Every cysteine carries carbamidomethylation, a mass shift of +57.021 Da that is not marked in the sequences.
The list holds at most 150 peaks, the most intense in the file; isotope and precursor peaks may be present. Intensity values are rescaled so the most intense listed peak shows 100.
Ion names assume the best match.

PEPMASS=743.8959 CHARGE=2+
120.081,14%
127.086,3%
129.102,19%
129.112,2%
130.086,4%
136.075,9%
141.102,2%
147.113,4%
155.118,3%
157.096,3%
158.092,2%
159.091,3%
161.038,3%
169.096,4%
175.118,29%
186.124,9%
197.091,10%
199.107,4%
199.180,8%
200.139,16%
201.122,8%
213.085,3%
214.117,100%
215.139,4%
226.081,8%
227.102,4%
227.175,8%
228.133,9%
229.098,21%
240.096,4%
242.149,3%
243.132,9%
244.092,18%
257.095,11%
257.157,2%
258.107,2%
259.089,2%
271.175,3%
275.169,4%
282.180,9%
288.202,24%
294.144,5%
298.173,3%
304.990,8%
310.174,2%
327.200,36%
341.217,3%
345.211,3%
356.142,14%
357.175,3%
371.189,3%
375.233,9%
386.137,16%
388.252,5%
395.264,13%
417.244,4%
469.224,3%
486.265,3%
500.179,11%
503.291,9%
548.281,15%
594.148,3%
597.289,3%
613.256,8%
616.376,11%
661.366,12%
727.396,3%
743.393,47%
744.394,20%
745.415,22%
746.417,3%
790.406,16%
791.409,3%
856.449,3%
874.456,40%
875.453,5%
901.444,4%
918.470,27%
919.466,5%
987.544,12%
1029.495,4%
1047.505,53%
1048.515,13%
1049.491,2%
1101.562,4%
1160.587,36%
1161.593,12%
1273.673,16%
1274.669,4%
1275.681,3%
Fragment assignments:
m/z 129.112: R immonium
m/z 158.092: y1-NH3
m/z 175.118: y1
m/z 186.124: a2
m/z 197.091: b2-NH3
m/z 199.180: int. LL-CO
m/z 200.139: int. NL-CO
m/z 214.117: b2
m/z 215.139: int. LE-CO
m/z 227.175: int. LL
m/z 228.133: int. NL
m/z 240.096: int. EQ-H2O
m/z 243.132: int. LE
m/z 258.107: int. EQ
m/z 271.175: y2-NH3
m/z 288.202: y2
m/z 310.174: b3-NH3
m/z 327.200: b3
m/z 341.217: int. NLL
m/z 371.189: int. LEQ
m/z 417.244: y3
m/z 548.281: y4
m/z 661.366: y5
m/z 790.406: y6
m/z 791.409: y6+i
m/z 901.444: y7-NH3
m/z 918.470: y7
m/z 919.466: y7+i
m/z 1029.495: y8-H2O
m/z 1047.505: y8
m/z 1048.515: y8+i
m/z 1160.587: y9
m/z 1161.593: y9+i
m/z 1273.673: y10
m/z 1274.669: y10+i
m/z 1275.681: y10+2i
Candidates, best first: {"VNLLEQELMELR": 0.99}
Modified residues: none | Calculated mass: 1485.7861 Da | Error: -6.0 ppm | Intensity explained: 53% | Measured neutral mass: 1485.777 Da | Order not shown by the fragments: V1-N2

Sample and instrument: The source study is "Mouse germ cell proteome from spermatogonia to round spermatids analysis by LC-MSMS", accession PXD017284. The material is from Mus musculus. Experimental condition: material: male germ cells; fraction: fraction 1. The peptides result from digestion with trypsin. The mass spectrometer used was Q Exactive HF, with HCD as the fragmentation method.